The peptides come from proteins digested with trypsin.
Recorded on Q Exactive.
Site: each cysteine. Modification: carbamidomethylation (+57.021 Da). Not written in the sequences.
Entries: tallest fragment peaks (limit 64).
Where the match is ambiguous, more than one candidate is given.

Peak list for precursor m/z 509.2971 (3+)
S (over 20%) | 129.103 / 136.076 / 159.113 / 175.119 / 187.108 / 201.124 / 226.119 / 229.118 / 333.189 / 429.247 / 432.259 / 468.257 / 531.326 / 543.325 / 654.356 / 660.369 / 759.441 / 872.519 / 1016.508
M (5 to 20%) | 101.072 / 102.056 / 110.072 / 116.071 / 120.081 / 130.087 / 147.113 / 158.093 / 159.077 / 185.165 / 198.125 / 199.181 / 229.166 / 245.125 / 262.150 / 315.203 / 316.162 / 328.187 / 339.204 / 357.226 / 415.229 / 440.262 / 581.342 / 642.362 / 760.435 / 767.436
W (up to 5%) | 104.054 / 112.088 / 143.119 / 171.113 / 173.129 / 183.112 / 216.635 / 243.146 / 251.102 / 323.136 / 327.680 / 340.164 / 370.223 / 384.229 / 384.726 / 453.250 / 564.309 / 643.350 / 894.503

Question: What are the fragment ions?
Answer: immonium Q at 101.072, immonium E at 102.056, immonium R-NH3 at 112.088, internal VA-CO at 143.119, y1-NH3 at 158.093, internal AS at 159.077, a2 at 159.113, internal VA at 171.113, y1 at 175.119, b2 at 187.108, internal PQ-CO at 198.125, internal VE-CO at 201.124, y4^2 at 216.635, internal PQ at 226.119, internal VE at 229.118, internal KN at 243.146, y2-NH3 at 245.125, y2 at 262.150, b3 at 315.203, y3-NH3 at 316.162, b6^2 at 327.680, internal VEV at 328.187, y3 at 333.189, internal PQL at 339.204, internal NPQ at 340.164, b7^2 at 384.229, y4-NH3 at 415.229, b4 at 429.247, y4 at 432.259, internal NPQL at 453.250, internal KNPQ at 468.257, y5 at 531.326, y6-H2O at 642.362, y6-NH3 at 643.350, b6 at 654.356, y6 at 660.369, y7 at 759.441, b7 at 767.436, y8 at 872.519

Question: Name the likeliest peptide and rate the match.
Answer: SVKNPQLVEVVASR
How sure: 99%

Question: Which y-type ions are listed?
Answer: y1, y2, y3, y4, y5, y6, y7 and y8.

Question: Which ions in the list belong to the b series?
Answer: b2, b3, b4, b6 and b7.

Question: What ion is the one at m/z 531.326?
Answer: At m/z 531.326: y5, corresponding to the last 5 residues (VVASR), charge 1+.